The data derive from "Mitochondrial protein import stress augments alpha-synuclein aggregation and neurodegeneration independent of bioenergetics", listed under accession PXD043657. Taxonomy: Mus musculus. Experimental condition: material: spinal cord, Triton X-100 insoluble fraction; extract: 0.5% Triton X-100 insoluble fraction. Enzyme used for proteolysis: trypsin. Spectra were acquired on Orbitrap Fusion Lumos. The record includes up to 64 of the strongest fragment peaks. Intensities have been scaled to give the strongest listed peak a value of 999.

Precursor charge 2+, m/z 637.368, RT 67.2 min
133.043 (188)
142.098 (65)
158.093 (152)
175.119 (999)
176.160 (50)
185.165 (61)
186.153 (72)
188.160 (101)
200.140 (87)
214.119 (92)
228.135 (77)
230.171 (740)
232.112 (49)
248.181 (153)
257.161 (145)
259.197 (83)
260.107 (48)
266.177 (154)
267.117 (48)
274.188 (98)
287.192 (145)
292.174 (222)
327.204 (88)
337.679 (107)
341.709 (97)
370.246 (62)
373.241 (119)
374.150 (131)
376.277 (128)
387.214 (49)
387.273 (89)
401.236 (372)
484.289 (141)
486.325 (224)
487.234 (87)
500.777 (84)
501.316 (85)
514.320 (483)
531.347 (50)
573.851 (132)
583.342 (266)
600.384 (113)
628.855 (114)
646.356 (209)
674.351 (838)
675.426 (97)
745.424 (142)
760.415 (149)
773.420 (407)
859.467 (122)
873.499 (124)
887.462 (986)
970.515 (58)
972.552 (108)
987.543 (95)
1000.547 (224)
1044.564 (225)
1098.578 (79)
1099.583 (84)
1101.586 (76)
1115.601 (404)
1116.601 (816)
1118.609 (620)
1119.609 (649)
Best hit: (tmt)-GNLC(cam)VNLVR
Probability: 0.99
Modified residues: a TMT 6/10/11-plex tag on the N-terminus and carbamidomethylation on C4; Matched intensity: 63%; Bonds covered: 8 of 8; Measured neutral mass: 1272.721 Da; Residues whose order the peaks leave open: none
What each peak is: 133.04: Imm-C(cam), 158.09: y1-NH3, 175.12: y1, 200.14: internal NL-CO, 214.12: internal VN, 228.14: internal NL, 230.17: whole tag, 232.11: internal C(cam)V-CO, 257.16: y2-NH3, 259.20: a1, 260.11: internal C(cam)V, 274.19: y2, 287.19: b1, 327.20: internal VNL, 370.25: y3-NH3, 373.24: a2, 374.15: internal C(cam)VN, 387.27: y3, 401.24: b2, 484.29: y4-NH3, 486.33: a3, 487.23: internal NLC(cam)V, 501.32: y4, 514.32: b3, 600.38: y5, 628.86: parent-NH3++, 646.36: a4, 674.35: b4, 745.42: a5, 760.42: y6, 773.42: b5, 859.47: a6, 873.50: y7, 887.46: b6, 970.52: y8-NH3, 972.55: a7, 987.54: y8, 1000.55: b7